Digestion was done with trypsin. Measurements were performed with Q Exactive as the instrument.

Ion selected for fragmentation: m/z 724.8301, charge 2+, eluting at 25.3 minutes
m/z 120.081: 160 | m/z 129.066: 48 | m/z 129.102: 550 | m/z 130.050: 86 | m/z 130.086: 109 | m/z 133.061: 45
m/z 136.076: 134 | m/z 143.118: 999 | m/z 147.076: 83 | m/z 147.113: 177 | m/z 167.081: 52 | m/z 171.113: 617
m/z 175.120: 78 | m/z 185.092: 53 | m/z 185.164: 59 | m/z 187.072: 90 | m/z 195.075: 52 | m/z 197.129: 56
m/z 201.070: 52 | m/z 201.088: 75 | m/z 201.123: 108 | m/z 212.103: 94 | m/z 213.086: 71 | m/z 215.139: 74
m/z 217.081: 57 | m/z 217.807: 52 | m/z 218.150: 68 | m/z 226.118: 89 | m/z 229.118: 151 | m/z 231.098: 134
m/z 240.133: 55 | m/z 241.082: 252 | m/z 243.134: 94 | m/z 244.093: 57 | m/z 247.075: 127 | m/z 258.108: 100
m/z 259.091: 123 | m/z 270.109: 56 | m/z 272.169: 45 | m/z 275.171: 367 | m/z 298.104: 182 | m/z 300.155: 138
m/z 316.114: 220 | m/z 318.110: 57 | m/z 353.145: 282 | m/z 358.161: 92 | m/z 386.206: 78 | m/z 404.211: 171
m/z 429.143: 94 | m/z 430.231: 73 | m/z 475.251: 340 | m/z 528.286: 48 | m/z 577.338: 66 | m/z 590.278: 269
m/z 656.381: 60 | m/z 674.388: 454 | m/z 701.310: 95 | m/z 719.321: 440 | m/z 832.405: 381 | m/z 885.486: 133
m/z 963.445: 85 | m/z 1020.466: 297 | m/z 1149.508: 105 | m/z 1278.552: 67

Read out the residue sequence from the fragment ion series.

The precursor's neutral mass is 1447.646 Da, given m/z 724.8301 and charge 2+.

Reading from the C-terminal end, the y series starts at water plus a proton (19.018):
y1 147.113: +128.095 = K
y2 218.150: +71.037 = A
y3 275.171: +57.021 = G
y4 404.211: +129.040 = E
y5 475.251: +71.040 = A
y6 590.278: +115.027 = D
y7 719.321: +129.043 = E
y8 832.405: +113.084 = L/I
y9 963.445: +131.040 = M
y10 1020.466: +57.021 = G
y11 1149.508: +129.042 = E
y12 1278.552: +129.044 = E
How far from the last y ion to MH+? 170.10 = a mass that would fit A + V, or G + L/I

b ladder (N-terminus first), start = proton (1.007):
b2 171.113: +170.106 = a mass that would fit A + V, or G + L/I
b3 300.155: +129.042 = E

These steps get as far as {170.106}EEGMLEDAEGAK, leaving the gaps open. Any L could be I.

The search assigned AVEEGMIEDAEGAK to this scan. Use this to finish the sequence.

AV weighs 170.106, for the gap of 170.106.
The peptide's calculated mass is 1447.650 Da.

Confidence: secure
Marked peaks: 129.066 internal-GA, 129.102 y1-H2O, 130.086 y1-NH3, 143.118 a2, 147.113 y1, 171.113 b2, 187.072 internal-EG, 201.088 internal-AE, 201.123 y2-NH3, 215.139 internal-IE-CO, 218.150 y2, 229.118 internal-VE, 231.098 internal-EE-CO, 241.082 internal-EE-H2O, 243.134 internal-IE, 258.108 internal-AEG, 259.091 internal-EE, 275.171 y3, 298.104 internal-EEG-H2O, 300.155 b3, 316.114 internal-EEG, 318.110 internal-EGM, 358.161 internal-VEE, 386.206 y4-H2O, 404.211 y4, 475.251 y5, 590.278 y6, 701.310 y7-H2O, 719.321 y7, 832.405 y8, 963.445 y9, 1020.466 y10, 1149.508 y11, 1278.552 y12